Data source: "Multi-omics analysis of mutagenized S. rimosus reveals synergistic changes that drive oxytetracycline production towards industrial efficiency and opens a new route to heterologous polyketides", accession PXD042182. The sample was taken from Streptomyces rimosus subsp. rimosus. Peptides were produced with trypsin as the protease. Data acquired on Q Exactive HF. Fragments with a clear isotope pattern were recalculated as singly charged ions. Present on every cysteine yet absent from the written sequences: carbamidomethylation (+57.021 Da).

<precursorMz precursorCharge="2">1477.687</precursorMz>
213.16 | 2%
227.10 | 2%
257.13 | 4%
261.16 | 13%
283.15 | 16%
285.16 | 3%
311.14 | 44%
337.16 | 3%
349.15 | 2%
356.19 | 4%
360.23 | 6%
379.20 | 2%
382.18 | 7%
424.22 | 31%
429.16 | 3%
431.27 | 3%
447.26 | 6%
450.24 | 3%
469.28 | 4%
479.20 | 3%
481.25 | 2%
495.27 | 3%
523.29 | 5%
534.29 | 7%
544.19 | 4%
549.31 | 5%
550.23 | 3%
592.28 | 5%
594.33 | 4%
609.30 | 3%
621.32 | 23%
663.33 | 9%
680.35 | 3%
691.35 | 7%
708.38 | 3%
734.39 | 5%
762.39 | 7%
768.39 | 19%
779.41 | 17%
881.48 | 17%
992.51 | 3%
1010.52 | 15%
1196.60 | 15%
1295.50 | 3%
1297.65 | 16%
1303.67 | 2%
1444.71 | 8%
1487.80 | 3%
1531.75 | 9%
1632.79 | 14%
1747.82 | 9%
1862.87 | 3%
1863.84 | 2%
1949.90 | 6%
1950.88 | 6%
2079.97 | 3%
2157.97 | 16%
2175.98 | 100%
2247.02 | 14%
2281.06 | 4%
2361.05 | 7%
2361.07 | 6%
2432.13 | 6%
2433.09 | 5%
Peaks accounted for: y19 at 2175.98 | b2 at 311.14 | b3 at 424.22 | y6 at 621.32 | y7 at 768.39 | y8 at 881.48 | b7 at 779.41 | y11 at 1297.65 | y19-H2O at 2157.97 | a2 at 283.15 | y9 at 1010.52 | y10 at 1196.60 | y20 at 2247.02 | y14 at 1632.79 | y2 at 261.16 | y15 at 1747.82 | y13 at 1531.75 | y12 at 1444.71 | y5 at 534.29 | b7-NH3 at 762.39 | y21 at 2361.05 | b6-NH3 at 691.35 | y4 at 447.26 | y3 at 360.23 | y17 at 1949.90 | b4 at 523.29 | b5 at 594.33 | int. PESDD at 544.19 | int. VANA at 356.19 | int. ANA at 257.13 | int. VAN at 285.16 | int. FLVA at 431.27 | int. PESD at 429.16 | y16 at 1862.87 | b6 at 708.38 | y9-H2O at 992.51 | int. LV at 213.16 | int. PE at 227.10
Likeliest peptide: YFLVANAPESDDTSFTWELFSSSVNK
Chance of being right: 0.99
PTMs: none
Monoisotopic mass: 2953.3658 Da
Explained intensity: 83%
Backbone bonds with an ion: 22 of 25
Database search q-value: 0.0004
Stretches of unproven order: Y1-F2, P8-E9, N25-K26